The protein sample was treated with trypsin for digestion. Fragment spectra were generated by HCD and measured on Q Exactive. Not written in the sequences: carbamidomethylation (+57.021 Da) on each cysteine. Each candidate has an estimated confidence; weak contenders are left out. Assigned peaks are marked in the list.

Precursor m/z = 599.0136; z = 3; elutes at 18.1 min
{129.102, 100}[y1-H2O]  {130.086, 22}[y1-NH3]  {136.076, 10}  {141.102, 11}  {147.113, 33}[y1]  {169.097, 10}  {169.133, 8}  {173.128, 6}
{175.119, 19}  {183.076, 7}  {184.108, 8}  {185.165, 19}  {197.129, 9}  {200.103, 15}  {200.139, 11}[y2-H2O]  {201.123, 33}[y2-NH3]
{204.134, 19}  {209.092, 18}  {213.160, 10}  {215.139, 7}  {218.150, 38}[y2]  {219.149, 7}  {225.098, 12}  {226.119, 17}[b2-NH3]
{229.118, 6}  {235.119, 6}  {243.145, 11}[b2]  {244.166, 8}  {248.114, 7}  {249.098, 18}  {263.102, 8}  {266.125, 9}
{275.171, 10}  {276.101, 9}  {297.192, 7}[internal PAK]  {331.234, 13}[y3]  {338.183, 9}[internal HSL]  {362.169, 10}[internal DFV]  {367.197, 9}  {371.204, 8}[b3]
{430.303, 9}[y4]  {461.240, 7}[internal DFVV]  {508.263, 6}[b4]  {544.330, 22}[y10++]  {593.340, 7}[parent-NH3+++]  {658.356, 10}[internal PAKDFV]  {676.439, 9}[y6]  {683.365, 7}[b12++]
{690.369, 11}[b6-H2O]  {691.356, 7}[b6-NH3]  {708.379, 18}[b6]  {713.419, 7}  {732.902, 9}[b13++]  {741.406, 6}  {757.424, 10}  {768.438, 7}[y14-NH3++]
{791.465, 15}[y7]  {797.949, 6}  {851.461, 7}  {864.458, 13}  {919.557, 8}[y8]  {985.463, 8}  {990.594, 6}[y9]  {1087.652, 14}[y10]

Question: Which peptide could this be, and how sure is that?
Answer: NKQHSLPAKDFVVIAK (very strong)

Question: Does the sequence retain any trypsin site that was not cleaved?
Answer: Yes, 2; the enzyme did not cut after K2 and K9.